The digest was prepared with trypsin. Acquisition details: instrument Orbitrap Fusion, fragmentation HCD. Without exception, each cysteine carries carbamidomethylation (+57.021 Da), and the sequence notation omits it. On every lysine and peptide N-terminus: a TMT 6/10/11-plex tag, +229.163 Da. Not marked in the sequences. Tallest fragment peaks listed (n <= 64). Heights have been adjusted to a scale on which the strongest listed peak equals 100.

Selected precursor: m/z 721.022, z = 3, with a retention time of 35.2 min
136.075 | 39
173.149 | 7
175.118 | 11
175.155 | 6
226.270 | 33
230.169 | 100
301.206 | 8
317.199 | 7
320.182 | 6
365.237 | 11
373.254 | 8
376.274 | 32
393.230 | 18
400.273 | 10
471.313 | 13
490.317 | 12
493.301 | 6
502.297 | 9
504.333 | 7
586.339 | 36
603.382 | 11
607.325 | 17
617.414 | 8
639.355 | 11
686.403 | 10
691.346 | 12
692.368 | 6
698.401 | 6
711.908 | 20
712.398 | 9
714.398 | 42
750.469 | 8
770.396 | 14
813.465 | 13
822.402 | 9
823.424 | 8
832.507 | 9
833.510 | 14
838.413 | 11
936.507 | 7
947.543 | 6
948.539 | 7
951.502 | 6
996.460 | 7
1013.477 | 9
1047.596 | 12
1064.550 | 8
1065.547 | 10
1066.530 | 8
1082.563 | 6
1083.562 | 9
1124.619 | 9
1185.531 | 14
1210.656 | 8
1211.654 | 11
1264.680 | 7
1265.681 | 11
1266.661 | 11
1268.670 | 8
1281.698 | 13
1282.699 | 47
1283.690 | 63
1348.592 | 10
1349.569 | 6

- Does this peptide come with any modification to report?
  No.

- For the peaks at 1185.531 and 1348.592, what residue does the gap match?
  The residue mass of tyrosine (Y) is 163.063, which matches the gap of 163.061.

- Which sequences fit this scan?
  1. AVADQVYGDQDMHEVVR (confidence 99%)

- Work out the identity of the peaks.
  tag ion (230.169); b5 (714.398); immonium Y (136.075); b4 (586.339); y10 (1185.531); y6 (770.396); b6 (813.465); b3 (471.313); y5 (639.355); y1 (175.118); y11 (1348.592); b2 (400.273); a5 (686.403); y4 (502.297); y8 (1013.477); y3 (373.254); b1 (301.206); y8-NH3 (996.460); y5(2+) (320.182)

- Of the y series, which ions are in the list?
  y1, y3, y4, y5, y6, y8, y10 and y11.

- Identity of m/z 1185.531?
  The ion y10 accounts for m/z 1185.531: the last 10 residues (GDQDMHEVVR), charge 1+.

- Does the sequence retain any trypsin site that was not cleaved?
  The peptide contains none.

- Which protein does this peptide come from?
  OTU domain-containing protein 5 (OTUD5, Q96G74), residues 228 to 244.